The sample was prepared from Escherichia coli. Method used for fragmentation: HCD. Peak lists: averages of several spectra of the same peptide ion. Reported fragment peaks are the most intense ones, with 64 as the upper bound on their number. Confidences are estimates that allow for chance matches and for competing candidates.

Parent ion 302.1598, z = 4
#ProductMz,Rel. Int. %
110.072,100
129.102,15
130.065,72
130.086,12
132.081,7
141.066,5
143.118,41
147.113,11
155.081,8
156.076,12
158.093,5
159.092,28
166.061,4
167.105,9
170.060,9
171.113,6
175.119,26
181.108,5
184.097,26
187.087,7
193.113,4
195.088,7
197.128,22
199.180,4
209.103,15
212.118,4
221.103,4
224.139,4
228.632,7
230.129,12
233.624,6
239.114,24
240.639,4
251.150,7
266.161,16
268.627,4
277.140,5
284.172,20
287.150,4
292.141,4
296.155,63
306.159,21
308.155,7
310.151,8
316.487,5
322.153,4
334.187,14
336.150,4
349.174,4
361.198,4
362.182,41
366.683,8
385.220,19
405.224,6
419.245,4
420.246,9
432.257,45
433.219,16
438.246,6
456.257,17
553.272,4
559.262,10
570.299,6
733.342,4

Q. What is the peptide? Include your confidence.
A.
1. QLHAWNATHK: high, 99%

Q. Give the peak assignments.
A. [(110.072, "immonium H"), (129.102, "y1-H2O"), (130.086, "y1-NH3"), (147.113, "y1"), (159.092, "immonium W"), (193.113, "y3 2+"), (224.139, "b2-H2O"), (228.632, "y4 2+"), (266.161, "y2-H2O"), (277.140, "y5-NH3 2+"), (284.172, "y2"), (310.151, "b5-NH3 2+"), (361.198, "b3-H2O"), (362.182, "b3-NH3"), (366.683, "b6-H2O 2+"), (385.220, "y3"), (433.219, "b4-NH3"), (438.246, "y4-H2O"), (456.257, "y4"), (553.272, "y5-NH3"), (570.299, "y5"), (733.342, "b6-NH3")]

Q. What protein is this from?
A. Methylglyoxal reductase DkgA (dkgA, Q46857), residues 171 to 180.

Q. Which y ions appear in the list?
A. y1, y2, y3, y4 and y5.